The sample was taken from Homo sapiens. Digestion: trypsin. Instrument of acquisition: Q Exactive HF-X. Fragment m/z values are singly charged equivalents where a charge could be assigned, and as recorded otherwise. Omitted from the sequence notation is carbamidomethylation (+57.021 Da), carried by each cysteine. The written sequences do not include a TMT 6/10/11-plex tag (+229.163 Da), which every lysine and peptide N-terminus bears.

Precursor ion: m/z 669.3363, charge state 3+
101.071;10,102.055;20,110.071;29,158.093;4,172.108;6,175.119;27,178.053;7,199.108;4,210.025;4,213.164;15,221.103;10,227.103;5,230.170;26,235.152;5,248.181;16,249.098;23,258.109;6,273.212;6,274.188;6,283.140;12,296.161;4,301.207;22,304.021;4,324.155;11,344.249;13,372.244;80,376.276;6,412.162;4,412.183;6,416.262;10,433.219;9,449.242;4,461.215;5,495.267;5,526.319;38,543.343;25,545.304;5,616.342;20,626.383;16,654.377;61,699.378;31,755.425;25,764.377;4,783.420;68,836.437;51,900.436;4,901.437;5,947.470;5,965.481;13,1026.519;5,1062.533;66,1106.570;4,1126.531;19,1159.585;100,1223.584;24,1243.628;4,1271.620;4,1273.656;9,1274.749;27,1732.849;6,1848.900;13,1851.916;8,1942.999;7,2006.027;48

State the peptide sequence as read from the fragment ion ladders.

Since the precursor at m/z 669.3363 has charge 3+, its neutral mass is 2004.987 Da.

The y ions, taken from the C-terminus, build up from water plus a proton (19.018):
y1 175.119: +156.101 = R
y3 416.262: +241.143 = a gap (could be L/I + Q, in either order)
y4 545.304: +129.042 = E
y5 616.342: +71.038 = A
y7 900.436: +284.094 = a gap (could be H + M(+15.99), in either order)
y9 1126.531: +226.095 = a gap (could be E + P, in either order)
y10 1223.584: +97.053 = P
MH+ - last y ion: 782.41 = a stretch that the mass alone does not identify

b-ion series, N-terminus onward, starting at 1.007 (a proton):
b1 301.207: +300.200 = A with the terminal +229.16
b2 372.244: +71.037 = A
b4 526.319: +154.075 = a gap (could be G + P, in either order)
b5 654.377: +128.058 = Q
b6 783.420: +129.043 = E
b(n) 1106.570: +323.150 = a gap (could be H + W, in either order)
b(n) 1243.628: +137.058 = H

From b 1243.628, y 616.342 and the neutral mass: 147.03 = M(+15.99)

These steps get as far as AA[154.075]QEP[226.095]HM[+15.9949]AE[241.143]R, leaving the gaps open.

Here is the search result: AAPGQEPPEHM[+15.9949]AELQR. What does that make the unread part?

- PG: calculated 154.074, observed 154.075
- PE: calculated 226.095, observed 226.095
- LQ: calculated 241.143, observed 241.143
Total: 2004.989 Da calculated, 2004.987 Da from the precursor.

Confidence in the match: 99%
Peak labels: 101.071 [Imm-Q], 102.055 [Imm-E], 110.071 [Imm-H], 158.093 [y1-NH3], 175.119 [y1], 230.170 [whole tag], 273.212 [a1], 283.140 [int PGQ], 301.207 [b1], 324.155 [int EPP], 344.249 [a2], 372.244 [b2], 412.183 [int PGQE], 416.262 [y3], 461.215 [int PPEH], 526.319 [b4], 545.304 [y4], 616.342 [y5], 626.383 [a5], 654.377 [b5], 699.378 [y6-CH4SO], 755.425 [a6], 783.420 [b6], 836.437 [y7-CH4SO], 900.436 [y7], 901.437 [y7 isotope], 965.481 [y8-CH4SO], 1062.533 [y9-CH4SO], 1106.570 [b9], 1126.531 [y9], 1159.585 [y10-CH4SO], 1223.584 [y10], 1243.628 [b10]